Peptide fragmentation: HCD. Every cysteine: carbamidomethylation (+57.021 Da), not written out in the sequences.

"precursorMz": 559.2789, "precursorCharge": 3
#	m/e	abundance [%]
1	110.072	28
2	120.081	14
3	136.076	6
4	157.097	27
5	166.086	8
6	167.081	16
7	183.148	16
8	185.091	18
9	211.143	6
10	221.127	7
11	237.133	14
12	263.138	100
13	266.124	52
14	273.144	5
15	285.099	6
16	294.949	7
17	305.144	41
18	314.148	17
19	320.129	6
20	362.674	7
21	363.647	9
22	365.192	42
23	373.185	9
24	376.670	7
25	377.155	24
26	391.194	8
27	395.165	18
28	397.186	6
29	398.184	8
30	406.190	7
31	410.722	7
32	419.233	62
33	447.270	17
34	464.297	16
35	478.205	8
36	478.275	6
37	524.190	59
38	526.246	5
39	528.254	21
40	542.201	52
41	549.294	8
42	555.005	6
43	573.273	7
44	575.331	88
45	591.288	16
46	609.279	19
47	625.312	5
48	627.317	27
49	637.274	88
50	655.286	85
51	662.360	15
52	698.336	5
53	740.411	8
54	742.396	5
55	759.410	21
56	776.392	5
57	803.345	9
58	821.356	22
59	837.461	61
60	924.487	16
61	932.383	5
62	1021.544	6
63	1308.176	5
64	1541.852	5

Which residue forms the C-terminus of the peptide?
F, that is, phenylalanine.

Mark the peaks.
y1: 166.09
y2: 263.14
y3: 391.19
y4: 528.25
y5: 627.32
y6: 740.41
y7: 837.46
y7(2+): 419.23
y8: 924.49
y9: 1021.54
b3: 395.17
b4: 542.20
b5: 655.29
b6(2+): 376.67
y3-H2O: 373.19
y7-NH3(2+): 410.72
b3-H2O: 377.16
b4-CH4SO: 478.21
b4-H2O: 524.19
b5-CH4SO: 591.29
b5-H2O: 637.27
b7-H2O: 821.36
b12-H2O(2+): 698.34
PS-CO internal: 157.10
PS-H2O internal: 167.08
IP-CO internal: 183.15
PS internal: 185.09
IP internal: 211.14
VH internal: 237.13
QH internal: 266.12
HM(+15.99) internal: 285.10
VHQ internal: 365.19
HM(+15.99)I internal: 398.18
PIVH internal: 447.27
IVHQ internal: 478.28
QHM(+15.99)I internal: 526.25
PIVHQ internal: 575.33
immonium H: 110.07
immonium F: 120.08

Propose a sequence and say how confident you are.
EQHM(+15.99)IPSPIVHQPF
Match probability: 0.99

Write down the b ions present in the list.
b3, b4, b5 and b6.

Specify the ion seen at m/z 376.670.
The m/z 376.670 peak is b6(2+), meaning the first 6 residues (EQHMIP), charge 2+.